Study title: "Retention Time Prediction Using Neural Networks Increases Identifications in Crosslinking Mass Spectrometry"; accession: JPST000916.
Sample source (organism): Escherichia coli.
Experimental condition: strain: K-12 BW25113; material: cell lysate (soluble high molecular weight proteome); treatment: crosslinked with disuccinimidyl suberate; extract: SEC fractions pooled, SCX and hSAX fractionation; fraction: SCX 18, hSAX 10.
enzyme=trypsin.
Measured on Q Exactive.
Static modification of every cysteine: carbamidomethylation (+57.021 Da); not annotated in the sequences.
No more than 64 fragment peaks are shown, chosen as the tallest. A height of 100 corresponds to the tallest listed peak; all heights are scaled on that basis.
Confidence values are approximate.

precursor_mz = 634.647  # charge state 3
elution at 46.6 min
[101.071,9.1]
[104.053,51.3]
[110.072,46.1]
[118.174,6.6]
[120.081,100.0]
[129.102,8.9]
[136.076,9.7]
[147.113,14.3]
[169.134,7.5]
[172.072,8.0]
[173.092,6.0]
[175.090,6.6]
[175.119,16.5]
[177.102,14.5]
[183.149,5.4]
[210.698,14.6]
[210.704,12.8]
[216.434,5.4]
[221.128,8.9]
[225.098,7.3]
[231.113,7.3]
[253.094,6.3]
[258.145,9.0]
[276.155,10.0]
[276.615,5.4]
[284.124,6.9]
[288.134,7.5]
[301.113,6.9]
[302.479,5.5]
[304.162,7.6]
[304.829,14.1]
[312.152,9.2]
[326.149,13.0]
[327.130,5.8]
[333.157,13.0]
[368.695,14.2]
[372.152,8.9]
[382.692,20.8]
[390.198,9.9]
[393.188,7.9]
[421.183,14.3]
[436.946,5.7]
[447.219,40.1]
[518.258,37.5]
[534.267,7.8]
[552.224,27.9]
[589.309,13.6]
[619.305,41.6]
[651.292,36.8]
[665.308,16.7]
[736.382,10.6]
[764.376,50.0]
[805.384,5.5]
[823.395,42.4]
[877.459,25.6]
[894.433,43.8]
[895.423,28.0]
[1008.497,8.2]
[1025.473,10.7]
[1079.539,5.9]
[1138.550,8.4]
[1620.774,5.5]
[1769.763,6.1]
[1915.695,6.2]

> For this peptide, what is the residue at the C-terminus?
K, lysine.

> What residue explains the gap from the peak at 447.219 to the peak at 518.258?
The observed gap, 71.039, agrees with the residue mass of alanine (A), 71.037.

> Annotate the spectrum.
- y1+, 147.113
- y2+, 276.155
- y3+, 390.198
- y4+, 447.219
- y5+, 518.258
- y6+, 619.305
- y8+, 823.395
- y9+, 894.433
- y10+, 1025.473
- y11+, 1138.550
- b5+, 534.267
- b6+, 665.308
- b6++, 333.157
- b7+, 764.376
- b7++, 382.692
- b8+, 877.459
- b9+, 1008.497
- b10+, 1079.539
- y1-H2O+, 129.102
- y2-H2O+, 258.145
- y8-H2O+, 805.384
- a2+, 183.149
- a7+, 736.382
- int(GN), 172.072
- int(TA), 173.092
- int(DH-CO), 225.098
- int(DH), 253.094
- int(PAD), 284.124
- int(GNE), 301.113
- int(AGNE), 372.152
- int(PADH), 421.183
- int(PADHM), 552.224
- int(PADHMV), 651.292
- imm(M), 104.053
- imm(H), 110.072
- imm(F), 120.081

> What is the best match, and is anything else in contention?
  IPADHMVLMAGFTAGNEK (very high, 99%)

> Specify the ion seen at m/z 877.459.
Ion: b8+. m/z: 877.459. Corresponds to the first 8 residues (IPADHMVL), charge 1+.

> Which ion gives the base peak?
At m/z 120.081 the ion is imm(F), which denotes the immonium ion of phenylalanine.

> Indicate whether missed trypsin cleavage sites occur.
None.